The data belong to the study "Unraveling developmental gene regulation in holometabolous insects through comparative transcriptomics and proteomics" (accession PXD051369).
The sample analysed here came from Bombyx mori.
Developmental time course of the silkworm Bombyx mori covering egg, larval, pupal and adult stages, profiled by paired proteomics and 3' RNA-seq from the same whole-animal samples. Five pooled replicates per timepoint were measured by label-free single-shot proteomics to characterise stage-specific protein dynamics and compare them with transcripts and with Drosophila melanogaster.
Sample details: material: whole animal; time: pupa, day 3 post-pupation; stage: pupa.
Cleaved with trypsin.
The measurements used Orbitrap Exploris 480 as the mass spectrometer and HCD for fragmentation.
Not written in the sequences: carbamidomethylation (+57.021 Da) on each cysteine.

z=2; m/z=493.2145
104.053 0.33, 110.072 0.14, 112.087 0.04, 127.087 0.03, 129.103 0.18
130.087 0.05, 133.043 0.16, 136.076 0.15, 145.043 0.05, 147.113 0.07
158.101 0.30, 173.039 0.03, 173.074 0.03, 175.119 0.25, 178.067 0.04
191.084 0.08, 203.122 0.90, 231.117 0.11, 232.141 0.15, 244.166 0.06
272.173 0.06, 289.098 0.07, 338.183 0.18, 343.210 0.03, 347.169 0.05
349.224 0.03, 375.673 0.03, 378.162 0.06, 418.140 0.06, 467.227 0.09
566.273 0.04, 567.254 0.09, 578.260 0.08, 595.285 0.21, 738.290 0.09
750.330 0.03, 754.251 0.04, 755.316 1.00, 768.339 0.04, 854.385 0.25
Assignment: MVCQEYR [99%]
PTMs: only the fixed ones
Backbone bonds with an ion: 6 of 6
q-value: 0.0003
Neutral mass: 984.414 Da
Order not fixed by the main ion series: none
Peak identities: 104.053 immonium M; 112.087 immonium R-NH3; 133.043 immonium C(cam); 136.076 immonium Y; 175.119 y1; 203.122 a2; 231.117 b2; 289.098 internal CQ; 338.183 y2; 378.162 y5 2+; 418.140 internal CQE; 467.227 y3; 578.260 y4-NH3; 595.285 y4; 738.290 y5-NH3; 755.316 y5; 854.385 y6